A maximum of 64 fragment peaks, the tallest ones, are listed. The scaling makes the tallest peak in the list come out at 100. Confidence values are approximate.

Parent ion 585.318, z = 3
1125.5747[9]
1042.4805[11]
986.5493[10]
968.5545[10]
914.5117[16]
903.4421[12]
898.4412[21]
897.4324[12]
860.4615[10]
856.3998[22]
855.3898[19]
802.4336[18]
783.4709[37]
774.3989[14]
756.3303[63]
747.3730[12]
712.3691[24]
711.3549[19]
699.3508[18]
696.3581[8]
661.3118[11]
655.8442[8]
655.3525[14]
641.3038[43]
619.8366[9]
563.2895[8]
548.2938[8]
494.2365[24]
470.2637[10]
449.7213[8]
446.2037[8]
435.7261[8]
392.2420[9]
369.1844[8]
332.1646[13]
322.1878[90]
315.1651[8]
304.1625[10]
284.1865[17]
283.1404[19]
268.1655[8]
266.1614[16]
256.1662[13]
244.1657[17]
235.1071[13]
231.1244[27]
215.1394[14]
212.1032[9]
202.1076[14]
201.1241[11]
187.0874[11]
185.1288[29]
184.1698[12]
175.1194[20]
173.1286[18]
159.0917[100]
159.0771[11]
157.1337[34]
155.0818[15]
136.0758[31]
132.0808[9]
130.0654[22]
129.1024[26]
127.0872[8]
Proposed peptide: IAM(ox)LAIAGHLTQQNTR
Match confidence: fairly high
Modifications: oxidation on M3
Matched intensity: 14%
Cleavages seen: 8 of 15
Precursor neutral mass: 1752.932 Da
Ions assigned:
* 157.1337 = a2
* 175.1194 = y1
* 185.1288 = b2
* 268.1655 = b3-CH4SO
* 332.1646 = b3
* 563.2895 = y10²⁺
* 619.8366 = y11²⁺
* 655.3525 = y12²⁺
* 747.3730 = y6
* 860.4615 = y7
* 1125.5747 = y10
Looks chimeric with: KHPNAYWVDFGDFR, charge 3, m/z 584.61; its peaks: b2 266.1614, y2 322.1878, y4 494.2365, b5 548.2938, y5 641.3038, b6 711.3549, y6 756.3303, b7 897.4324

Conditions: Origin (species): Ectocarpus siliculosus. The sample: strain: Ec32; material: histones from isolated nuclei; extract: acid-extracted histones, SDS-PAGE gel band, protease digest. Digestion of the proteins employed trypsin. Fragment spectra were generated by HCD and measured on Q Exactive HF-X.